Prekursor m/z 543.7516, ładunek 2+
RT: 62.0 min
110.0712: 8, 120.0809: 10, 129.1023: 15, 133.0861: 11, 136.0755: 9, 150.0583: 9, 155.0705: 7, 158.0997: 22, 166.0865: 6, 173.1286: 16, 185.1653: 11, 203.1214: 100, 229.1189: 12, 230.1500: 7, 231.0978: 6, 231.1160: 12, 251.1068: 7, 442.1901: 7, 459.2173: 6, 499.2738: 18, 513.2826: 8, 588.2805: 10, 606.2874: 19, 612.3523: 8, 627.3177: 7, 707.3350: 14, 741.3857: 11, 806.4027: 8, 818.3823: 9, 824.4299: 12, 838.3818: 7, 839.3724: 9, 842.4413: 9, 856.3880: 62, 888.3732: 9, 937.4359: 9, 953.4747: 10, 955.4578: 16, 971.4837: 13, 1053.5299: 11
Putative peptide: MVDNTKFTM - 99%
PTMs: none | Calculated mass: 1085.4886 Da | Share of listed intensity explained: 45% | Bonds covered: 5 of 8 | Protein match: ER membrane protein complex subunit 8 (EMC8, O43402) | Residues: 126-134 | Protein's organism: Homo sapiens | Order taken from the database: D3-N4, T5-F7
Fragment ions: 120.08: imm. F, 150.06: y1+, 203.12: a2+, 230.15: int TK, 231.12: b2+, 251.11: y2+, 459.22: int DNTK, 627.32: y5+, 818.38: b7-H2O+, 838.38: y7-H2O+, 856.39: y7+, 955.46: y8+

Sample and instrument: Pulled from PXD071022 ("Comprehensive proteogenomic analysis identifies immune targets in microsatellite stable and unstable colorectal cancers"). Sample source (organism): Homo sapiens. Recorded for this sample: material: primary tumor tissue (rectum); clinical group: rectum adenocarcinoma; extract: HLA class I peptides (W6/32 immunoprecipitation). Was there a digestion step? No, the peptides were measured without protease treatment. Measurements were performed with Orbitrap Ascend as the instrument.